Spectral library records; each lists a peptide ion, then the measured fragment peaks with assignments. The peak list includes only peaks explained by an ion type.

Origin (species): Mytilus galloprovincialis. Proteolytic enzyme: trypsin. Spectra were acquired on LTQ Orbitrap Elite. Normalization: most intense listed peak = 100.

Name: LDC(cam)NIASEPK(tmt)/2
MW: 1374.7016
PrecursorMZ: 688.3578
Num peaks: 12
133.04 20 immonium C(cam)
201.12 7 a_2
229.12 7 b_2
230.17 38 tag ion
376.28 12 y_1
389.15 6 b_3
390.11 15 internal-DC(cam)N
473.33 100 y_2
503.19 9 b_4
616.28 6 b_5
760.44 62 y_5
873.53 7 y_6
Match probability: 0.99